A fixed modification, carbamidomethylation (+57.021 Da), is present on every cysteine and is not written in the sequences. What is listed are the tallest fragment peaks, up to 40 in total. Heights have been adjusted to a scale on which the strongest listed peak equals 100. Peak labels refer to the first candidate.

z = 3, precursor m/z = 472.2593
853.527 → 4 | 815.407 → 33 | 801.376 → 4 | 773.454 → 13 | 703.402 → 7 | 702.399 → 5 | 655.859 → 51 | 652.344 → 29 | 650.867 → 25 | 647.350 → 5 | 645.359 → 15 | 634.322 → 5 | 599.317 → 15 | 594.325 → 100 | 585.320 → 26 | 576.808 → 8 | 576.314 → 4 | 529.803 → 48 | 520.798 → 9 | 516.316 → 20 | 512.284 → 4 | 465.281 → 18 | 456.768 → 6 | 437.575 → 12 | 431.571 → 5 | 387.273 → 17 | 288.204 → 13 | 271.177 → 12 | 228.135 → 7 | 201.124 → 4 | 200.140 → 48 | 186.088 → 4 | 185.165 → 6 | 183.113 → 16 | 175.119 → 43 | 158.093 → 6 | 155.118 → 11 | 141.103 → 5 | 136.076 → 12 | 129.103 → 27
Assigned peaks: 175.12 -> y1 +R | 288.20 -> y2 +I | 387.27 -> y3 +V | 516.32 -> y4 +E | 645.36 -> y5 +E | 773.45 -> y6 +K | 465.28 -> y7²⁺ +R | 529.80 -> y8²⁺ +E | 594.33 -> y9²⁺ +E | 650.87 -> y10²⁺ +L | 228.14 -> b2 +NL | 158.09 -> y1-NH3 | 271.18 -> y2-NH3 | 456.77 -> y7-NH3²⁺ | 520.80 -> y8-H2O²⁺ | 585.32 -> y9-H2O²⁺ | 200.14 -> a2
Top hit: NLEERKEEVIR
Confidence in the match: almost certain, 99%
Molecular formula: C59H103N19O21; Calculated monoisotopic mass: 1413.7576 Da; Precursor error: -1.1 ppm; Share of listed intensity explained: 61%; Backbone bonds with an ion: 10 of 10; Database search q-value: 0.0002; Protein's organism: Fusobacterium nucleatum; Residues whose order the peaks leave open: none

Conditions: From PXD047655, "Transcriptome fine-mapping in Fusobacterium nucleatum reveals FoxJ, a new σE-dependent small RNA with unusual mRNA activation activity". Sample from Fusobacterium nucleatum subsp. nucleatum ATCC 23726. Sample details: strain: ATCC 23726; material: cells; genome: NZ_CP028109.1. Enzyme used for proteolysis: trypsin. For these measurements the instrument was Orbitrap Fusion and fragmentation was done by HCD.